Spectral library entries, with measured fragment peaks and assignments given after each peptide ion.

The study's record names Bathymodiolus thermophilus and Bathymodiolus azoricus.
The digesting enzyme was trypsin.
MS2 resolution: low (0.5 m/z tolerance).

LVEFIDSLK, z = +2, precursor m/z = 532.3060
185.1 14 a2
213.1 17 b2
289.3 3
342.2 5 b3
347.2 4 y3
384.9 4
414.3 5
430.0 4
431.0 8
439.9 3
458.5 5
462.3 9 y4
483.9 3
489.2 6 b4
494.7 4
502.4 3
503.6 10
509.3 3
510.8 4
511.9 12
514.5 5
515.4 6
516.4 4
517.5 3
519.5 5
520.6 9
522.1 7
523.2 24 prec-H2O++
524.1 4
524.9 4
525.7 3
546.0 3
573.6 3
575.4 8 y5
589.6 5
601.5 7
602.4 8 b5
616.5 4
635.4 3
636.6 3
650.4 6
651.5 4
659.1 4
660.3 6
666.0 3
675.6 11
676.3 3
680.3 9
681.5 3
695.1 13
714.4 5
715.6 5
717.6 3
722.5 18 y6
724.7 3
740.2 4
763.5 6
768.4 8
779.5 4
833.7 4
848.4 7
851.4 100 y7
852.5 5 y7 13C
878.5 3
Chance of being right: 99%